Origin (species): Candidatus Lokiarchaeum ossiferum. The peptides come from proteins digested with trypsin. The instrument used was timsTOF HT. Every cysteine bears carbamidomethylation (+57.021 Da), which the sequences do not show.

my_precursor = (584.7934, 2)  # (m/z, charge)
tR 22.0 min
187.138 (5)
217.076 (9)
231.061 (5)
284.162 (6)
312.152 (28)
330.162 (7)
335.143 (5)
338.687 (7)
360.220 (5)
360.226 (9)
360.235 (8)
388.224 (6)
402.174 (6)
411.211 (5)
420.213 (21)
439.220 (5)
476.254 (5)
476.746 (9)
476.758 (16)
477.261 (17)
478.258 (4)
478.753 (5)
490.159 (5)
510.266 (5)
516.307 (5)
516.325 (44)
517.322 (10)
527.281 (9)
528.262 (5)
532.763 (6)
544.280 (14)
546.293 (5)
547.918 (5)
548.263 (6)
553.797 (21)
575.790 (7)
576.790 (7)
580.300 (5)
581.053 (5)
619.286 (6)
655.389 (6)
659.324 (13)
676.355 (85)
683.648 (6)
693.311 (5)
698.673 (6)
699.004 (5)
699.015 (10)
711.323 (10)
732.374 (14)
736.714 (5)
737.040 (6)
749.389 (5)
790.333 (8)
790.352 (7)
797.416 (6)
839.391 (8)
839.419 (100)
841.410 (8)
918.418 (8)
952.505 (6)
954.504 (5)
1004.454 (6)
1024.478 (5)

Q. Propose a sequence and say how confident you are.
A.
* DTIYCGVGRK	secure

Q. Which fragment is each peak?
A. 360.235 is y3; 516.325 is y5; 676.355 is y6; 338.687 is y6²⁺; 839.419 is y7; 420.213 is y7²⁺; 952.505 is y8; 476.758 is y8²⁺; 527.281 is y9²⁺; 330.162 is b3; 659.324 is y6-NH3; 312.152 is b3-H2O; 1004.454 is b9-H2O; 575.790 is prec-H2O²⁺; 477.261 is y8²⁺ iso1

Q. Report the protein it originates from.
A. UDP-N-acetyl-D-mannosamine dehydrogenase (NEF87_004315, A0ABY6HWZ4), residues 438 to 447.

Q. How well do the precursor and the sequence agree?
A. We calculate m/z 584.7926, so the error is +1.4 ppm.

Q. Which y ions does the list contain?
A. y3, y5, y6, y7, y8 and y9.

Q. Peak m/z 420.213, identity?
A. The peak at m/z 420.213 is assigned to y7²⁺, which represents the last 7 residues (YCGVGRK), charge 2+.